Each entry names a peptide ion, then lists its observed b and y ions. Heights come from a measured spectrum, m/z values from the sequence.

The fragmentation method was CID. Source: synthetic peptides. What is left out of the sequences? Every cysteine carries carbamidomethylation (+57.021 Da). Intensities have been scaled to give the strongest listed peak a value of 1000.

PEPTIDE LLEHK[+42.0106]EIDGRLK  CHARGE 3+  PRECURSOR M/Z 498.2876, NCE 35
227.175   90 = b2
237.163   100 = y4^2+
260.197   20 = y2
294.677   20 = y5^2+
351.219   120 = y6^2+
356.218   20 = b3
396.716   70 = b6^2+
416.298   10 = y3
453.258   40 = b7^2+
473.319   120 = y4
493.277   20 = b4
510.772   10 = b8^2+
569.322   220 = y9^2+
588.346   270 = y5
617.333   30 = b10^2+
633.844   1000 = y10^2+
663.382   20 = b5
673.875   20 = b11^2+
690.386   350 = y11^2+
701.430   60 = y6
792.425   180 = b6
905.509   20 = b7
1020.536   60 = b8

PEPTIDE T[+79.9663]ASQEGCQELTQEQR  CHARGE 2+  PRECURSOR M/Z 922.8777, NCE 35
303.178   140 = y2
432.220   470 = y3
468.149   20 = b4
560.279   500 = y4
596.275   10 = y9^2+
597.192   80 = b5
624.786   20 = y10^2+
654.213   10 = b6
661.326   1000 = y5
689.307   70 = y11^2+
753.336   800 = y12^2+
774.410   360 = y6
796.852   800 = y13^2+
814.244   60 = b7
832.371   80 = y14^2+
903.453   220 = y7
1031.512   170 = y8
1071.345   60 = b9
1184.429   90 = b10
1191.542   190 = y9
1248.564   410 = y10
1285.477   40 = b11
1377.606   150 = y11
1413.535   80 = b12
1505.665   20 = y12
1542.578   50 = b13
1592.697   20 = y13
1670.636   40 = b14

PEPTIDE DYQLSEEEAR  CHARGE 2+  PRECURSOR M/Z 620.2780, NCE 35
246.156   80 = y2
279.098   120 = b2
360.662   20 = y6^2+
375.199   120 = y3
407.156   410 = b3
481.233   340 = y8^2+
504.241   190 = y4
520.240   560 = b4
562.765   50 = y9^2+
607.272   180 = b5
633.284   270 = y5
720.316   1000 = y6
736.315   60 = b6
833.400   650 = y7
865.357   60 = b7
961.458   170 = y8
994.400   80 = b8
1065.437   70 = b9

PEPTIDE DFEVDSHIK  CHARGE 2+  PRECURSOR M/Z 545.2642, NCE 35
242.648   51 = y4^2+
260.197   114 = y2
263.103   418 = b2
300.161   177 = y5^2+
392.145   709 = b3
397.256   76 = y3
414.217   228 = y7^2+
415.669   63 = b7^2+
472.211   101 = b8^2+
484.288   316 = y4
487.751   595 = y8^2+
491.214   494 = b4
599.315   722 = y5
606.241   38 = b5
693.273   63 = b6
698.383   924 = y6
827.426   1000 = y7
830.332   114 = b7
943.416   266 = b8

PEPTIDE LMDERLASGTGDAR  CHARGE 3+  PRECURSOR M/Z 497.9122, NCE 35
175.119   20 = y1
245.132   120 = b2
246.156   200 = y2
260.130   10 = y5^2+
323.155   80 = b5^2+
332.156   30 = y7^2+
360.159   30 = b3
361.183   20 = y3
367.675   10 = y8^2+
379.697   20 = b6^2+
415.215   180 = b7^2+
418.204   110 = y4
458.731   50 = b8^2+
487.242   20 = b9^2+
489.201   40 = b4
519.252   40 = y5
537.766   70 = b10^2+
566.789   120 = y11^2+
576.274   80 = y6
623.790   1000 = b12^2+
645.302   110 = b5
659.309   20 = b13^2+
663.306   140 = y7
689.823   220 = y13^2+
734.343   20 = y8
758.387   20 = b6
829.424   70 = b7
916.456   20 = b8